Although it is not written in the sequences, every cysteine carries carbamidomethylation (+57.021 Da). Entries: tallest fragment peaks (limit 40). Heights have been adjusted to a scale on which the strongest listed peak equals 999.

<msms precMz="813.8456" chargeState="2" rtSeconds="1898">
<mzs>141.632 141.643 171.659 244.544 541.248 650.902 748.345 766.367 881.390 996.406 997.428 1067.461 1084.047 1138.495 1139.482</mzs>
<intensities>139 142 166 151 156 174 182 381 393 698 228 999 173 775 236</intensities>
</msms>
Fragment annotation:
  766.367 y8
  881.390 y9 +D
  996.406 y10 +D
  1067.461 y11 +A
  1138.495 y12 +A
  748.345 y8-H2O
What it could be:
1. GDTSQAADDSASTTGSR - 90%
PTMs: none
Calculated monoisotopic mass: 1625.6765 Da
Intensity explained: 69%
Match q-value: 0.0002
Protein's organism: Homo sapiens
Measured neutral mass: 1625.677 Da
Order not fixed by the main ion series: G1-Q5, S10-R17

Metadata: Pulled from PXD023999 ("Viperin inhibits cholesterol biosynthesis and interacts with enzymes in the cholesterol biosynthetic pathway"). Material from Homo sapiens was analysed. The study asks how the antiviral protein viperin affects cholesterol biosynthesis and which proteins it binds. FLAG-tagged viperin or empty vector was expressed in HEK293T cells, and anti-FLAG immunoprecipitates were analysed by label-free proteomics in triplicate to define the viperin interactome. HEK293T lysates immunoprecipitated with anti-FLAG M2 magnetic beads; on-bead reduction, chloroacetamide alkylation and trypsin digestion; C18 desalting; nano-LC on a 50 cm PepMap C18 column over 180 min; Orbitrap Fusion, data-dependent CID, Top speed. Peptides were produced with trypsin as the protease. Instrument used: Orbitrap Fusion. Fragmentation used: HCD.